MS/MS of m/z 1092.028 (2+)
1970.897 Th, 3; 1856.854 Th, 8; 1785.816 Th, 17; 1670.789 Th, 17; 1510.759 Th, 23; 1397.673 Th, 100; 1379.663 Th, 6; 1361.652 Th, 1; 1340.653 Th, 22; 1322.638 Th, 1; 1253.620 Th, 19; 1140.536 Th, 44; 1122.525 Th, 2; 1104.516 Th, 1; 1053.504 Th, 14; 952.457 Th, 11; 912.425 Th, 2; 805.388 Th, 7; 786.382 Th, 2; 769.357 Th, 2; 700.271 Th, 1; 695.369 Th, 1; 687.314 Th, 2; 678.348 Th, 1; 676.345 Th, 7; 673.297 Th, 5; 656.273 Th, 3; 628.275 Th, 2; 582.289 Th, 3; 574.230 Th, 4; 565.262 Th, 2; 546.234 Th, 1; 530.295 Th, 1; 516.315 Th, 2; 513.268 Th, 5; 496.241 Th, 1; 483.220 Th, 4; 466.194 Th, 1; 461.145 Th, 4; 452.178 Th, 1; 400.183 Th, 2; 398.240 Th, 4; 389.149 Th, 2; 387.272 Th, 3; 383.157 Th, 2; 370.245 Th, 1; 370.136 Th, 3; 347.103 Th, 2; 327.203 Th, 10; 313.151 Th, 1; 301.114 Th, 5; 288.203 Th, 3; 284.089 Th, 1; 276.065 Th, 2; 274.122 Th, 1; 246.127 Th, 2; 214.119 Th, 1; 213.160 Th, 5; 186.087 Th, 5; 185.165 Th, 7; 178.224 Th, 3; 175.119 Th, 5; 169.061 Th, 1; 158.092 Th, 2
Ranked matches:
#1 IVNADC(cam)IGSLSTFEC(cam)EVIR: high, 99%
Chemical formula: C92H151N25O32S2; Observed mass: 2182.041 Da
Peak assignments:
| m/z | ion |
|---|---|
| 175.119 | y1 |
| 288.203 | y2 |
| 387.272 | y3 |
| 516.315 | y4 |
| 676.345 | y5 |
| 805.388 | y6 |
| 952.457 | y7 |
| 1053.504 | y8 |
| 1140.536 | y9 |
| 1253.620 | y10 |
| 1340.653 | y11 |
| 1397.673 | y12 |
| 1510.759 | y13 |
| 1670.789 | y14 |
| 1785.816 | y15 |
| 1856.854 | y16 |
| 1970.897 | y17 |
| 213.160 | b2 |
| 327.203 | b3 |
| 398.240 | b4 |
| 513.268 | b5 |
| 673.297 | b6 |
| 786.382 | b7 |
| 158.092 | y1-NH3 |
| 370.245 | y3-NH3 |
| 1122.525 | y9-H2O |
| 1322.638 | y11-H2O |
| 1379.663 | y12-H2O |
| 496.241 | b5-NH3 |
| 656.273 | b6-NH3 |
| 769.357 | b7-NH3 |
| 912.425 | b9-H2O |
| 1361.652 | b13-NH3 |
| 185.165 | a2 |
| 186.087 | internal NA |
| 214.119 | internal VN |
| 246.127 | internal C(cam)I-CO |
| 274.122 | internal C(cam)I |
| 276.065 | internal DC(cam) |
| 301.114 | internal NAD |
| 347.103 | internal ADC(cam) |
| 389.149 | internal DC(cam)I |
| 400.183 | internal VNAD |
| 461.145 | internal NADC(cam) |

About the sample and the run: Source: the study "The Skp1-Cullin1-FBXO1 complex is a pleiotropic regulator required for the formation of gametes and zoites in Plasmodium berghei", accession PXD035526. Biological source: Plasmodium berghei anka. Experimental condition: strain: ANKA; extract: anti-HA co-immunoprecipitation.